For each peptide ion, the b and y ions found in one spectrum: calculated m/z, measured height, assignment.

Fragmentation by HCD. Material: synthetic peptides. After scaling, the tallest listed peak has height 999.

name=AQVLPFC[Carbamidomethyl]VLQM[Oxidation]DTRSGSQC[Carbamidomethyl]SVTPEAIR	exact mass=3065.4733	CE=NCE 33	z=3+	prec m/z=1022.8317
"Mass","rel. int.","assignment"
"1648.807","50","y(15)"
"1391.658","50","y(13)"
"1328.120","180","y(23)^2"
"1304.626","40","y(12)"
"1247.605","90","y(11)"
"1206.059","60","y(21)^2"
"1076.510","50","y(19)^2"
"1032.514","50","y(9)"
"955.938","50","y(17)^2"
"872.484","40","y(8)"
"824.907","370","y(15)^2"
"774.383","50","y(14)^2"
"686.383","60","y(6)"
"585.336","150","y(5)"
"359.240","70","y(3)"
"299.171","609","b(3)"
"288.203","50","y(2)"
"200.103","999","b(2)"
"175.119","310","y(1)"

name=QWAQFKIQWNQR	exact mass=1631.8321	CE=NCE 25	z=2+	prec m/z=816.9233
"Mass","rel. int.","assignment"
"1458.728","30","b(11)"
"1318.702","480","y(10)"
"1247.664","320","y(9)"
"1216.626","70","b(9)"
"1119.606","549","y(8)"
"1030.547","90","b(8)"
"972.537","589","y(7)"
"902.488","240","b(7)"
"844.442","959","y(6)"
"789.404","100","b(6)"
"752.894","270","y(11)^2"
"731.358","999","y(5)"
"661.309","140","b(5)"
"659.854","589","y(10)^2"
"624.336","110","y(9)^2"
"603.300","440","y(4)"
"560.307","80","y(8)^2"
"514.241","180","b(4)"
"486.772","40","y(7)^2"
"417.220","280","y(3)"
"386.182","430","b(3)"
"315.145","350","b(2)"
"303.178","90","y(2)"
"175.119","160","y(1)"

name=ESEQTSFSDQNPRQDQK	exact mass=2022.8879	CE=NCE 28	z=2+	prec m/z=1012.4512
"Mass","rel. int.","assignment"
"1749.731","538","b(15)"
"1550.719","384","y(13)"
"1449.672","615","y(12)"
"1362.640","461","y(11)"
"1253.492","77","b(11)"
"1215.571","922","y(10)"
"1128.539","307","y(9)"
"947.930","230","y(16)^2"
"939.398","77","b(16)^2"
"904.414","230","y(15)^2"
"885.454","384","y(7)"
"839.893","307","y(14)^2"
"809.331","77","b(7)"
"775.863","307","y(13)^2"
"771.411","999","y(6)"
"725.339","154","y(12)^2"
"662.263","77","b(6)"
"575.231","154","b(5)"
"518.257","77","y(4)"
"474.183","77","b(4)"
"390.198","77","y(3)"
"275.171","845","y(2)"

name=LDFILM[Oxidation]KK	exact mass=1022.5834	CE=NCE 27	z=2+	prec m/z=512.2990
"Mass","rel. int.","assignment"
"910.507","200","y(7)"
"795.480","420","y(6)"
"749.390","20","b(6)"
"648.411","260","y(5)"
"602.355","20","b(5)"
"535.327","450","y(4)"
"489.271","70","b(4)"
"455.757","430","y(7)^2"
"422.243","110","y(3)"
"398.243","999","y(6)^2"
"376.187","270","b(3)"
"275.208","60","y(2)"
"229.118","390","b(2)"
"147.113","70","y(1)"

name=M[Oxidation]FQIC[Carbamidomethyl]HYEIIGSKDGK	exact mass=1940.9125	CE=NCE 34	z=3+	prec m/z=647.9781
"Mass","rel. int.","assignment"
"1246.643","90","y(11)"
"1238.533","100","b(9)"
"1125.449","140","b(8)"
"1109.584","180","y(10)"
"946.520","320","y(9)"
"897.946","90","y(15)^2"
"824.412","140","y(14)^2"
"817.478","380","y(8)"
"760.382","100","y(13)^2"
"704.394","619","y(7)"
"703.840","270","y(12)^2"
"623.825","120","y(11)^2"
"591.310","999","y(6)"
"563.228","110","b(8)^2"
"534.288","200","y(5)"
"447.256","140","y(4)"
"423.170","190","b(3)"
"319.161","360","y(3)"
"295.111","180","b(2)"
"204.134","819","y(2)"
"147.113","739","y(1)"

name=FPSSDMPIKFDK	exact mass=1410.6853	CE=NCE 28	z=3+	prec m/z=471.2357
"Mass","rel. int.","assignment"
"1167.571","69","y(10)"
"1080.539","86","y(9)"
"1003.492","17","b(9)"
"993.507","69","y(8)"
"878.480","86","y(7)"
"747.440","465","y(6)"
"665.260","69","b(6)"
"650.387","86","y(5)"
"632.816","999","y(11)^2"
"584.289","947","y(10)^2"
"575.784","69","b(10)^2"
"540.773","172","y(9)^2"
"537.303","155","y(4)"
"534.219","138","b(5)"
"497.257","52","y(8)^2"
"439.744","276","y(7)^2"
"409.208","138","y(3)"
"374.224","172","y(6)^2"
"262.140","69","y(2)"
"245.128","121","b(2)"
"147.113","121","y(1)"